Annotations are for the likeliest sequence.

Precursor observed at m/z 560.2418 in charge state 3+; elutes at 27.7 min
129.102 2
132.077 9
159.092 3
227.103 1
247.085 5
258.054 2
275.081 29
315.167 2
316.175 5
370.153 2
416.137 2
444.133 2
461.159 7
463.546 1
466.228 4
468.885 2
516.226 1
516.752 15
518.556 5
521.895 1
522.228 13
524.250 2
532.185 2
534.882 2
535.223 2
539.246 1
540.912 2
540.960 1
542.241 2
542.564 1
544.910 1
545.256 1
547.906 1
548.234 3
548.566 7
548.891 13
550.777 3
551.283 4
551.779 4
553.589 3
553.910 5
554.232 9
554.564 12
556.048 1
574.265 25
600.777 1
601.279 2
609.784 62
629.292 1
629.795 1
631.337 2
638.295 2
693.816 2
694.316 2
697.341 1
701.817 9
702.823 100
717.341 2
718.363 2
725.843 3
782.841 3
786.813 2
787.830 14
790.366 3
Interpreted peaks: 702.823 [y12²⁺], 609.784 [y11²⁺], 275.081 [b2], 574.265 [y10²⁺], 516.752 [y9²⁺], 522.228 [y13³⁺], 554.564 [precursor-NH3³⁺], 461.159 [b3], 247.085 [a2], 316.175 [y5²⁺], 466.228 [y8²⁺], 782.841 [y13²⁺], 159.092 [imm W], 468.885 [y12³⁺], 631.337 [y5], 694.316 [y12-NH3²⁺], 444.133 [b3-NH3], 693.816 [y12-H2O²⁺], 258.054 [b2-NH3], 601.279 [y11-H2O²⁺ iso1], 600.777 [y11-H2O²⁺]
Proposed peptide: NC[Carbamidomethyl]WADTGQDWRGGR, high
Molecular formula: C69H99N25O23S
Precursor mass error: -1.8 ppm
Observed mass: 1677.704 Da
Stretches of unproven order: G7-D9, W10-R14

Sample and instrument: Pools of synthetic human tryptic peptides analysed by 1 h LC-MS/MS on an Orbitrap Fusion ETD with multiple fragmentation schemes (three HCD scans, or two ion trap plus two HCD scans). Recorded for this sample: run type: standard. Fragmentation = HCD. Source: synthetic peptides.